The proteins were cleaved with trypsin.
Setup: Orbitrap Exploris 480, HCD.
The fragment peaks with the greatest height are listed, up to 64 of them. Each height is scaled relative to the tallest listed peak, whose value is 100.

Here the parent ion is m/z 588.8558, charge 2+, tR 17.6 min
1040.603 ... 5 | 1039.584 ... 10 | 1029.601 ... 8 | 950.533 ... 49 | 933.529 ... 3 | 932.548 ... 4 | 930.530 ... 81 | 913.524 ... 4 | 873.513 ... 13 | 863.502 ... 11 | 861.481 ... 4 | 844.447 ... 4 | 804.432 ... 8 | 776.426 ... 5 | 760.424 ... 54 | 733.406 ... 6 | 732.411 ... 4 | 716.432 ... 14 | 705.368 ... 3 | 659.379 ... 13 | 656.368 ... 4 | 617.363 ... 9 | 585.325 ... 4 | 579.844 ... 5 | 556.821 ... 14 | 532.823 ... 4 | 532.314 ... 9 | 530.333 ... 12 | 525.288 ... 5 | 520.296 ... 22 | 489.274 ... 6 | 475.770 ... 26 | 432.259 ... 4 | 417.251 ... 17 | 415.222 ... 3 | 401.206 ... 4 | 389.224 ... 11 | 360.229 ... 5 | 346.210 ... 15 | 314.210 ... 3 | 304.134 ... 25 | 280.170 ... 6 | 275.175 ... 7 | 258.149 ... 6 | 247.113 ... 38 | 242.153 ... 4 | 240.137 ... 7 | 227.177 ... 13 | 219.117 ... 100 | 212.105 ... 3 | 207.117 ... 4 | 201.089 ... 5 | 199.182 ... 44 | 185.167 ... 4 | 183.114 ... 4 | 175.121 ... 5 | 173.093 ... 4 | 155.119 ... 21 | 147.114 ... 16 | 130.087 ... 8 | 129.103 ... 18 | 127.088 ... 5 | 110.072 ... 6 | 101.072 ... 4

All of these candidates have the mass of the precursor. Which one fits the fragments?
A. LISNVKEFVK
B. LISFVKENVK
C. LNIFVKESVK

(B)
Number of matched b and y ions: 8 for A, 12 for B and 2 for C.

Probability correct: 99%
Annotation: 129.103 (y1-H2O+), 130.087 (y1-NH3+), 147.114 (y1+), 199.182 (a2+), 227.177 (b2+), 314.210 (b3+), 360.229 (y3+), 432.259 (y7++), 475.770 (y8++), 489.274 (y4+), 532.314 (y9++), 579.844 (precursor-H2O++), 617.363 (y5+), 716.432 (y6+), 863.502 (y7+), 913.524 (b8-H2O+), 950.533 (y8+)
Likely co-fragmented peptide: M[Oxidation]VGITEIAAQK (2+, m/z 588.82): 247.113 (b2+), 275.175 (y2+), 304.134 (b3+), 346.210 (y3+), 530.333 (y5+), 659.379 (y6+), 760.424 (y7+), 873.513 (y8+), 930.530 (y9+), 1029.601 (y10+)